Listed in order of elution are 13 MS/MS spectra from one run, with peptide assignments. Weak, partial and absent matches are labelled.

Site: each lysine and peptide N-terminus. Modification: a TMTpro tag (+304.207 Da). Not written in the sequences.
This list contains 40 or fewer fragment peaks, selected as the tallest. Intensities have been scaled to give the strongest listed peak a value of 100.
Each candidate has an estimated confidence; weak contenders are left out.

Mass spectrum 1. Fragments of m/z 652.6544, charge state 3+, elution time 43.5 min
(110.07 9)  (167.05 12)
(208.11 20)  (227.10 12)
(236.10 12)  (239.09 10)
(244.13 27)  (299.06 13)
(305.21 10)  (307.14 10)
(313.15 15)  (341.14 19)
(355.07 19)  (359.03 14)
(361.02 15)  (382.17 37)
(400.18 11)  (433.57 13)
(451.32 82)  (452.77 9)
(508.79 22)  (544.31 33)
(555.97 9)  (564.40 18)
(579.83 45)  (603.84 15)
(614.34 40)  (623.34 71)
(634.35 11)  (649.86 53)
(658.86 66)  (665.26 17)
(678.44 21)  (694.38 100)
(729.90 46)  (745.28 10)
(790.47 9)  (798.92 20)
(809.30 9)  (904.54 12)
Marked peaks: y3 244.13 | b8(2+) 508.79 | b9(2+) 544.31 | b10(2+) 579.83 | b11(2+) 623.34 | b12(2+) 658.86 | b13(2+) 694.38 | b14(2+) 729.90 | y4-H3PO4 313.15 | y5-H3PO4 400.18 | b11-H2O(2+) 614.34 | b12-H2O(2+) 649.86 | cleaved tag 305.21
Top candidate: RPAASSAAAASAAASS[+79.9663]PAG
Conf.: 90%
Lower-ranked matches: none found
Bond coverage: 8 of 18

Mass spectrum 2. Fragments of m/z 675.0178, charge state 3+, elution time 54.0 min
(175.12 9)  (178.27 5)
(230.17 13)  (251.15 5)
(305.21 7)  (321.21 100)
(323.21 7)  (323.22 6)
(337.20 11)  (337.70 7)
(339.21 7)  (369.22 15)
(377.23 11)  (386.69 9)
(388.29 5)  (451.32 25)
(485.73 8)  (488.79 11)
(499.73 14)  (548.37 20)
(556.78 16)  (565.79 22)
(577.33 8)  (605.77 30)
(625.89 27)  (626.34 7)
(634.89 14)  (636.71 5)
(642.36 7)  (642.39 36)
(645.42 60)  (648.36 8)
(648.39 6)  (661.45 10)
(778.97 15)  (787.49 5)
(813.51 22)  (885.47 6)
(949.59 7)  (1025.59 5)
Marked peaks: y1 451.32 | y2 548.37 | y3 645.42 | y3(2+) 323.21 | y5 813.51 | y7 1025.59 | y9(2+) 626.34 | b4(2+) 386.69 | b6(2+) 499.73 | b8(2+) 605.77 | b4-H3PO4(2+) 337.70 | b8-H3PO4(2+) 556.78 | p-H3PO4(3+) 642.36 | cleaved tag 305.21
Top candidate: SGRS[+79.9663]PEPDPAPPK
Conf.: 80%
Lower-ranked matches: S[+79.9663]GRSPEPDPAPPK (confidence 15%)

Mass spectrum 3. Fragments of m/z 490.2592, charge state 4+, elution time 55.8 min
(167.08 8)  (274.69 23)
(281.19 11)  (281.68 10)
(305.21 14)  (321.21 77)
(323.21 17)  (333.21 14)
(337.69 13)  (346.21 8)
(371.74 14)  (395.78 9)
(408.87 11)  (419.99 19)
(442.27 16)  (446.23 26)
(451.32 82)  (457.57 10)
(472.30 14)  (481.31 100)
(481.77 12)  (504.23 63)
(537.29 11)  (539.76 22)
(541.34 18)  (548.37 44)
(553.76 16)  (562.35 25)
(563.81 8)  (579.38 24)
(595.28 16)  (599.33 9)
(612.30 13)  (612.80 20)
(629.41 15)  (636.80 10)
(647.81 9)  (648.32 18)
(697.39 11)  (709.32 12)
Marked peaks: y1 451.32 | y2 579.38 | b1 442.27 | b2 541.34 | b6(2+) 504.23 | b7(2+) 553.76 | y2-NH3 562.35 | y2-NH3(2+) 281.68 | b4-H3PO4 697.39 | b8-H2O(2+) 595.28 | cleaved tag 305.21
Top candidate: HVSS[+79.9663]PDVTTAQK
Conf.: 80%
Lower-ranked matches: HVS[+79.9663]SPDVTTAQK (confidence 15%)

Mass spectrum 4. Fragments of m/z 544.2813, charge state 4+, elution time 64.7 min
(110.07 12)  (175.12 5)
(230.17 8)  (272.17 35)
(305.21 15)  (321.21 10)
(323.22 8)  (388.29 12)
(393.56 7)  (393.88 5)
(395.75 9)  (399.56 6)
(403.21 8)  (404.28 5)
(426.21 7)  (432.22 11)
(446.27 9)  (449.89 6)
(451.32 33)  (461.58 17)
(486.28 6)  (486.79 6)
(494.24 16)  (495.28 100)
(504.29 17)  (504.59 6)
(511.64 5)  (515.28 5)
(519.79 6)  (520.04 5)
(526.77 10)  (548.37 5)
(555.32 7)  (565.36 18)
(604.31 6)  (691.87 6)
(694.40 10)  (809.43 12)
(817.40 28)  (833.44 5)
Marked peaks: y1 451.32 | y2 565.36 | y3 694.40 | y4 809.43 | b7(2+) 604.31 | b7(3+) 403.21 | b8(3+) 432.22 | b10(3+) 494.24 | b6-H3PO4(2+) 486.79 | b6-H2O(2+) 526.77 | b7-H3PO4(2+) 555.32 | b10-H3PO4(2+) 691.87 | p-H3PO4(4+) 519.79 | H immonium 110.07 | cleaved tag 305.21 | p-H3PO4(4+) iso1 520.04
Top candidate: RLSES[+79.9663]LHSADENK
Conf.: 75%
Lower-ranked matches: RLS[+79.9663]ESLHSADENK (confidence 15%)

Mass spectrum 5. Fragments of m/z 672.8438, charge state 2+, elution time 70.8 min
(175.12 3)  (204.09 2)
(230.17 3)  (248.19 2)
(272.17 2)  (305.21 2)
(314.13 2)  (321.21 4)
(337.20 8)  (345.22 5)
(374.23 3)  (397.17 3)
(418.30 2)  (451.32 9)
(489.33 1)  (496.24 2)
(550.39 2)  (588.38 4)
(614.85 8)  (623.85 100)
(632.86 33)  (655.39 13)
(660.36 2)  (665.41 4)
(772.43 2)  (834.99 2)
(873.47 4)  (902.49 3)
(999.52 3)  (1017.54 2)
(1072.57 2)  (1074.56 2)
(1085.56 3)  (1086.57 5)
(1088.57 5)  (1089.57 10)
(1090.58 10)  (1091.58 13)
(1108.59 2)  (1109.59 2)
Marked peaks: y1 175.12 | y3 345.22 | y7 772.43 | y8 873.47 | b4-H3PO4 660.36 | b6-H3PO4 902.49 | p-H3PO4(2+) 623.85 | cleaved tag 305.21
Top candidate: S[+79.9663]TGQLELGR
Conf.: 80%
Lower-ranked matches: none found

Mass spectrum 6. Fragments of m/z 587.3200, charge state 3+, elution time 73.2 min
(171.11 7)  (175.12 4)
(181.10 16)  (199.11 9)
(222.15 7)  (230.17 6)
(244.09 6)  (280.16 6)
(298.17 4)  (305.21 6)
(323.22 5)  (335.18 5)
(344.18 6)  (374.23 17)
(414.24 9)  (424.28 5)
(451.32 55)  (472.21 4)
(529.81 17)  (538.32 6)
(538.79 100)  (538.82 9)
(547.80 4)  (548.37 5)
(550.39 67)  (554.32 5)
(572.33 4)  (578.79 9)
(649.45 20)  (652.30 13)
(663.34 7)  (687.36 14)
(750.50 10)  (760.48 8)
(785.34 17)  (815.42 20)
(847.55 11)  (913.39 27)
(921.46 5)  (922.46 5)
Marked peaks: y1 451.32 | y2 550.39 | y3 649.45 | y4 750.50 | y5 847.55 | y5(2+) 424.28 | b1 472.21 | b4 785.34 | b5 913.39 | b3-H3PO4 572.33 | b3-H2O 652.30 | b4-H3PO4 687.36 | b5-H3PO4 815.42 | PT-CO internal 171.11 | PT-H2O internal 181.10 | PT internal 199.11 | DQ internal 244.09 | PTV-H2O internal 280.16 | PTV internal 298.17 | cleaved tag 305.21
Top candidate: S[+79.9663]PTDQPTVVK
Conf.: 99%
Lower-ranked matches: none found
Bond coverage: 7 of 9

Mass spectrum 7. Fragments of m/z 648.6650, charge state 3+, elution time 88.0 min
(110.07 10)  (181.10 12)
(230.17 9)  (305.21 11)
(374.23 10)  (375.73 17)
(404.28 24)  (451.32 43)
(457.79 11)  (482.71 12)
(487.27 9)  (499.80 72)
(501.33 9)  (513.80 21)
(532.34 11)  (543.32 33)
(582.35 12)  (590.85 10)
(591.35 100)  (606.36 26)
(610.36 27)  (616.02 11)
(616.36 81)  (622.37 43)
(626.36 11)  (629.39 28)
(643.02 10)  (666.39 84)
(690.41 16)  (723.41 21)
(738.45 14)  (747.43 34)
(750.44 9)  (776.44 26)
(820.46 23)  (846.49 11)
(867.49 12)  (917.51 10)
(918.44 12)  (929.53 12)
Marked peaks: y1 451.32 | y2 582.35 | y4 738.45 | y5 867.49 | b5(2+) 482.71 | H immonium 110.07 | cleaved tag 305.21
Top candidate: S[+79.9663]PEEHLEGVMK
Conf.: 55%
Lower-ranked matches: none found

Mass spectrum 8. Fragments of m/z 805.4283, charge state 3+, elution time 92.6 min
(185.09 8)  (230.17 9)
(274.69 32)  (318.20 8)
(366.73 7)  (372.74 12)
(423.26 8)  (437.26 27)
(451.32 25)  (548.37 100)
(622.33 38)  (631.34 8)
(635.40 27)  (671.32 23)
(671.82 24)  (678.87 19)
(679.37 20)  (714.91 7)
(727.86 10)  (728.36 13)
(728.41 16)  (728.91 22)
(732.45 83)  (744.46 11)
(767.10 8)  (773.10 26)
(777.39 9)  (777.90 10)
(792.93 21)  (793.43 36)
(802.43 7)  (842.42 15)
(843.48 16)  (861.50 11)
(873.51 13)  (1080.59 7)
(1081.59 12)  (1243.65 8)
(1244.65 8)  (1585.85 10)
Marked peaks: y1 451.32 | y2 548.37 | y2(2+) 274.69 | y3 635.40 | y3(2+) 318.20 | y4 732.45 | y4(2+) 366.73 | y5 861.50 | b9(2+) 671.32 | b10(2+) 727.86 | b11(2+) 777.39 | y5-H2O 843.48 | b4-H3PO4 744.46 | b4-H3PO4(2+) 372.74 | b5-H3PO4 873.51 | b5-H3PO4(2+) 437.26 | b9-H3PO4 1243.65 | b9-H3PO4(2+) 622.33 | b10-H3PO4(2+) 678.87 | b11-H3PO4(2+) 728.41 | b12-H3PO4(2+) 792.93 | PS internal 185.09 | b9(2+) iso1 671.82 | b10-H3PO4(2+) iso1 679.37 | b10(2+) iso1 728.36 | b11-H3PO4(2+) iso1 728.91 | b11(2+) iso1 777.90 | b12-H3PO4(2+) iso1 793.43 | b9-H3PO4 iso1 1244.65
Top candidate: TRLS[+79.9663]EPGTDLVEPSPK
Conf.: 80%
Lower-ranked matches: T[+79.9663]RLSEPGTDLVEPSPK (confidence 15%)

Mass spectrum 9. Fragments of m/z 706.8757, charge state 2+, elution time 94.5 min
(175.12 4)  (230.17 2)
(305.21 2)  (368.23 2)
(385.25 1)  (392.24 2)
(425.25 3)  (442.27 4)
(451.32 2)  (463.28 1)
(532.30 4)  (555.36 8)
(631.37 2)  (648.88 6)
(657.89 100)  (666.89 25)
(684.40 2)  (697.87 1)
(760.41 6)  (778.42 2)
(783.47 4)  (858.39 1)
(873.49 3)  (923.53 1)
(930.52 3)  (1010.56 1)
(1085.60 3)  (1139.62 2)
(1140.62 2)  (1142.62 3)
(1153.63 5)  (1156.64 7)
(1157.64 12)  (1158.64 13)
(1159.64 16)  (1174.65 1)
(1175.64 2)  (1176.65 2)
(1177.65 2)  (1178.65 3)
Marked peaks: y1 175.12 | y3 385.25 | y4 442.27 | y5 555.36 | y6 684.40 | y7 783.47 | b1 392.24 | b2 463.28 | b5 858.39 | y3-NH3 368.23 | y4-NH3 425.25 | y9-H3PO4 923.53 | b3-H3PO4 532.30 | b4-H3PO4 631.37 | b5-H3PO4 760.41 | b6-H3PO4 873.49 | b7-H3PO4 930.52 | p-H3PO4(2+) 657.89 | p-H2O(2+) 697.87 | cleaved tag 305.21
Top candidate: SAS[+79.9663]VEIGPLR
Conf.: 99%
Lower-ranked matches: none found
Bond coverage: 8 of 9

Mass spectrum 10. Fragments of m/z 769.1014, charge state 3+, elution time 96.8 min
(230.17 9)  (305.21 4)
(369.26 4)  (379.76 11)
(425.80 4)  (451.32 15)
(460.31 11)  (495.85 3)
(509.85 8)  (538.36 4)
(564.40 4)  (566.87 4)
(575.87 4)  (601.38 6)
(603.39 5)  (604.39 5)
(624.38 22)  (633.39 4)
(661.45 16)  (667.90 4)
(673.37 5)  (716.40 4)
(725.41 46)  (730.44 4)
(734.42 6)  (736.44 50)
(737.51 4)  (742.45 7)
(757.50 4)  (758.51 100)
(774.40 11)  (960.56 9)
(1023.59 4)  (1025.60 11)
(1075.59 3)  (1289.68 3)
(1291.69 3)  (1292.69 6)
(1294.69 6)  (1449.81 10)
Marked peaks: y1 451.32 | y2 564.40 | y3 661.45 | y4 758.51 | y4(2+) 379.76 | y6 960.56 | y7 1075.59 | b1 737.51 | b1(2+) 369.26 | b2(2+) 425.80 | b7(2+) 673.37 | b9(2+) 774.40 | b3-H3PO4(2+) 460.31 | b4-H3PO4(2+) 509.85 | b5-H3PO4(2+) 538.36 | b6-H3PO4(2+) 566.87 | b7-H3PO4(2+) 624.38 | b8-H3PO4(2+) 667.90 | b9-H3PO4 1449.81 | b9-H3PO4(2+) 725.41 | p-H3PO4(3+) 736.44 | cleaved tag 305.21
Top candidate: KLS[+79.9663]VGGDSDPPLK
Conf.: 99%
Lower-ranked matches: none found
Bond coverage: 8 of 12

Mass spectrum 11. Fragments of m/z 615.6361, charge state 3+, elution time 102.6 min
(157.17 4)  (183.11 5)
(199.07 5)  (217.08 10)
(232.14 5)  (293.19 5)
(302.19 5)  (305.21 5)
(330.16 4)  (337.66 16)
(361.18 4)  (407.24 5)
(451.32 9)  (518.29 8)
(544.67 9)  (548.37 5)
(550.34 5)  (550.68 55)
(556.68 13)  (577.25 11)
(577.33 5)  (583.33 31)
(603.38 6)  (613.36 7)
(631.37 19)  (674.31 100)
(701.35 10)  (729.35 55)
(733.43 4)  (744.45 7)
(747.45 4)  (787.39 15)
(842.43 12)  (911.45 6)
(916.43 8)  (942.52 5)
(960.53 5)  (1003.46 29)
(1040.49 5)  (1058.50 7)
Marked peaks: y2 232.14 | y3 361.18 | y5 577.25 | y6 674.31 | y6(2+) 337.66 | y7 787.39 | y8 916.43 | y9 1003.46 | b4 729.35 | b5 842.43 | b7 1058.50 | b3-H3PO4 518.29 | b4-H3PO4 631.37 | b5-H3PO4 744.45 | b6-H2O 911.45 | b7-H3PO4 960.53 | b7-H2O 1040.49 | a4 701.35 | SE-H2O internal 199.07 | SE internal 217.08 | ISE internal 330.16 | cleaved tag 305.21
Top candidate: SS[+79.9663]GLISELPSEEGR
Conf.: 55%
Lower-ranked matches: S[+79.9663]SGLISELPSEEGR (confidence 40%)

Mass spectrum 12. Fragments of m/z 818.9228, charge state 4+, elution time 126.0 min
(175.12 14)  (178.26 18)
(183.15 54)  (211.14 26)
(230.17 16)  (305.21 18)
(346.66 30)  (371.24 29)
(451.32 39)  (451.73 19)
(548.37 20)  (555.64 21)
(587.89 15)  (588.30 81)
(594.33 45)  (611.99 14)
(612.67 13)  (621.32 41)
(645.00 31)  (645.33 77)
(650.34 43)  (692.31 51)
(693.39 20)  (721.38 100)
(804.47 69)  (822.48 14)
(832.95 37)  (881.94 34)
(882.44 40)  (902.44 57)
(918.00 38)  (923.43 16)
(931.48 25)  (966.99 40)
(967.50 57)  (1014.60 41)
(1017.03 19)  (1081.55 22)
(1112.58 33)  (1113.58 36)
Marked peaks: y1 175.12 | y3 371.24 | y6 692.31 | y6(2+) 346.66 | y8 902.44 | y8(2+) 451.73 | y10 1112.58 | y11(2+) 621.32 | b9(2+) 881.94 | b9(3+) 588.30 | b10(2+) 931.48 | b11(2+) 966.99 | b11(3+) 645.00 | y6-H3PO4 594.33 | y8-H3PO4 804.47 | y10-H3PO4 1014.60 | b9-H3PO4(2+) 832.95 | b11-H3PO4(2+) 918.00 | PL-CO internal 183.15 | PL internal 211.14 | cleaved tag 305.21 | b9(2+) iso1 882.44 | b11(2+) iso1 967.50 | y10 iso1 1113.58
Top candidate: KRDS[+79.9663]ETIEDVAVEPLPLPGS[+79.9663]PVR
Conf.: 45%
Lower-ranked matches: KRDSET[+79.9663]IEDVAVEPLPLPGS[+79.9663]PVR (confidence 35%)

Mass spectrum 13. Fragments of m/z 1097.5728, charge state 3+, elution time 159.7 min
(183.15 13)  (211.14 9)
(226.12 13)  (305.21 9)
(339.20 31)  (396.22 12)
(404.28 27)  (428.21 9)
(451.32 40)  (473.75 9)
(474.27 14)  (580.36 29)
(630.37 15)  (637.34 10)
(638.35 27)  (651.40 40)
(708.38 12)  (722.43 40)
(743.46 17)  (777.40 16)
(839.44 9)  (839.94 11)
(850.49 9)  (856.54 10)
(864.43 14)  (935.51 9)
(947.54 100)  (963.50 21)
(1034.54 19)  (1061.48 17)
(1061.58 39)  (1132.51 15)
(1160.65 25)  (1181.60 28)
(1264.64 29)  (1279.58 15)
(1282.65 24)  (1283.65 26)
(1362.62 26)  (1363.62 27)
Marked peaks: y1 451.32 | y2 580.36 | y3 651.40 | y4 722.43 | y5 850.49 | y6 947.54 | y6(2+) 474.27 | y7 1061.58 | y8 1160.65 | b4 637.34 | b5 708.38 | b8 1061.48 | b9 1132.51 | b10 1279.58 | y21-NH3(2+) 1283.65 | b6-H3PO4 777.40 | b7-H3PO4 864.43 | b8-H3PO4 963.50 | b9-H3PO4 1034.54 | b10-H3PO4 1181.60 | b11-H3PO4 1282.65 | b11-H2O 1362.62 | PL-CO internal 183.15 | PL internal 211.14 | PQ internal 226.12 | PLQ internal 339.20 | PLQG internal 396.22 | QGLE internal 428.21 | PLQGLE internal 638.35 | cleaved tag 305.21 | b11-H2O iso1 1363.62
Top candidate: SSGTAS[+79.9663]SVAFTPLQGLEIVNPQAAEK
Conf.: 80%
Lower-ranked matches: SSGTASS[+79.9663]VAFTPLQGLEIVNPQAAEK (confidence 15%)

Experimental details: Sample details: fraction: 5. The digesting enzyme was trypsin. Fragment ions were generated by HCD.